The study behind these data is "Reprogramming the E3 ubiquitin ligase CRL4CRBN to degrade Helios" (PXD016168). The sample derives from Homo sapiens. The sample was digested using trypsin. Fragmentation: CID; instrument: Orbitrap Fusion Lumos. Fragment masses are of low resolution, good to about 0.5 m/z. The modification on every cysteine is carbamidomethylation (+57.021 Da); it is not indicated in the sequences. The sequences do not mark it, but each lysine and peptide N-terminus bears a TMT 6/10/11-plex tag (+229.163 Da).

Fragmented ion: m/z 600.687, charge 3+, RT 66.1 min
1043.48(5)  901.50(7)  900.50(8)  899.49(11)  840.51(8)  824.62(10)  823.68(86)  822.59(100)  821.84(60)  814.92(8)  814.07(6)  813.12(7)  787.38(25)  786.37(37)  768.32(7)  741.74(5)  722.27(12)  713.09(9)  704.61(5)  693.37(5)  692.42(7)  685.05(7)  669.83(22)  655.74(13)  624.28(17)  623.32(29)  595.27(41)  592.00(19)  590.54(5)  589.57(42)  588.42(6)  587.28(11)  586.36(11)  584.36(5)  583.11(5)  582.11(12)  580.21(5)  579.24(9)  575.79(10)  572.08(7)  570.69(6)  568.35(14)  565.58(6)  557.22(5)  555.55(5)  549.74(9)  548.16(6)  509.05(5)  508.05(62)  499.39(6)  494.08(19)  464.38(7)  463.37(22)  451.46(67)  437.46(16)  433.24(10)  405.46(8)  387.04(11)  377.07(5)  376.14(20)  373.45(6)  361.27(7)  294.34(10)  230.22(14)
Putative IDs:
1. KWQIYCSK, firm, 99%
Elemental formula: C75[13C]12H137N16[15N]3O19S
Intensity explained: 35%
Bond coverage: 6 of 7
Peak identities:
y(1): 376.14
y(2): 463.37
y(3): 623.32
y(4): 786.37
y(5): 899.49
b(1): 587.28
b(1)^2: 294.34
b(3)^2: 451.46
b(4)^2: 508.05
b(5)^2: 589.57
b(6)^2: 669.83
b(7)^2: 713.09
y(4)-H2O: 768.32
y(1) 13C: 377.07
y(2) 13C: 464.38
y(5) 13C: 900.50